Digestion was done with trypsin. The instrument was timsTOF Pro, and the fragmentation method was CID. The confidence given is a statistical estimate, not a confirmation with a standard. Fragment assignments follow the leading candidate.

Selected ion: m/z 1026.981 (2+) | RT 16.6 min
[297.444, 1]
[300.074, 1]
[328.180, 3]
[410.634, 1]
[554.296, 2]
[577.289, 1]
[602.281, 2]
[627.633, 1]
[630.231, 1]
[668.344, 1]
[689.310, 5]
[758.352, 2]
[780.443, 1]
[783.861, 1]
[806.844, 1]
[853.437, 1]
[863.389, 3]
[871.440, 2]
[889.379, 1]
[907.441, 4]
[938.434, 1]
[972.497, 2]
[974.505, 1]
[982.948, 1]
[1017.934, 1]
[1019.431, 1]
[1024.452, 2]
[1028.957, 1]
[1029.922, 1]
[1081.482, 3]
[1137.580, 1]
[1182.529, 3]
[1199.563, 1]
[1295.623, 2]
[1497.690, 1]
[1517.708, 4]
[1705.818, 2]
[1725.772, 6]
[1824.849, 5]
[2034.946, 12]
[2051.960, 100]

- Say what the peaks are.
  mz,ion
602.281,y4
689.310,y5
758.352,b7
806.844,y14^2
853.437,b8-H2O
863.389,y15^2
871.440,b8
972.497,b9
1024.452,y8
1081.482,y9
1182.529,y10
1199.563,b12-H2O
1295.623,y11
1497.690,y13
1725.772,y15
1824.849,y16

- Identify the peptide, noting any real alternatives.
  IDVLN(+0.98)N(+0.98)SLTGSTFSYEYK (prob. 98%)

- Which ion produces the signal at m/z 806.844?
  m/z 806.844: y14^2, the last 14 residues (NNSLTGSTFSYEYK), charge 2+.